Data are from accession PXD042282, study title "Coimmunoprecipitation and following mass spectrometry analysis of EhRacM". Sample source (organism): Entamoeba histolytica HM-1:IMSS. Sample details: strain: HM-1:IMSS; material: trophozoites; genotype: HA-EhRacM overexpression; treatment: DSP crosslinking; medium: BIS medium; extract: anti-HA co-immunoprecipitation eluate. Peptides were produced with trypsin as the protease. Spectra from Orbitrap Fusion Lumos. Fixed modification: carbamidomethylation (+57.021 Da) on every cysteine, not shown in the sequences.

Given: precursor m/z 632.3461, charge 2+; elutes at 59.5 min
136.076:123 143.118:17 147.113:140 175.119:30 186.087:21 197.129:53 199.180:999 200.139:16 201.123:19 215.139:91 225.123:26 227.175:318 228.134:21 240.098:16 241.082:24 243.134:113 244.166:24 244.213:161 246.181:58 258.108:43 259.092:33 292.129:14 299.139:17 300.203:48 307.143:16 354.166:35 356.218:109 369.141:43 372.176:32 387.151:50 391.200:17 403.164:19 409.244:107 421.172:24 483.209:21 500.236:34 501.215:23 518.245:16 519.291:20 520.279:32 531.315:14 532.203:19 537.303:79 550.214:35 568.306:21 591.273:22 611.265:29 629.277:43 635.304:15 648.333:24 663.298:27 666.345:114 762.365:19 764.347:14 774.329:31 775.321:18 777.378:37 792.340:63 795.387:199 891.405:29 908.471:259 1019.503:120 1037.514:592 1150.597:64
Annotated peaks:
y1 +K: 147.113
y2 +V: 246.181
y3 +Y: 409.244
y4 +Q: 537.303
y5 +E: 666.345
y6 +E: 795.387
y7 +L: 908.471
y8 +E: 1037.514
y9 +I: 1150.597
b2 +LI: 227.175
b3 +E: 356.218
y4-18: 519.291
y4-17: 520.279
y5-18: 648.333
y6-18: 777.378
y8-18: 1019.503
a2: 199.180
int IE-28: 215.139
int IE-18: 225.123
int EQ-18: 240.098
int EE-18: 241.082
int IE: 243.134
int EQ: 258.108
int EE: 259.092
int QY: 292.129
int ELE-18: 354.166
int EEQ-18: 369.141
int ELE: 372.176
int EEQ: 387.151
int QYV: 391.200
int EQY-18: 403.164
int EQY: 421.172
int LEEQ: 500.236
int EEQY: 550.214
immonium Y: 136.076
Plausible peptides:
  LIELEEQYVK, firm, 99%
Modifications: none
Chemical formula: C58H94N12O19
Theoretical neutral mass: 1262.6758 Da
Precursor mass error: +1.4 ppm
Backbone bonds with an ion: 9 of 9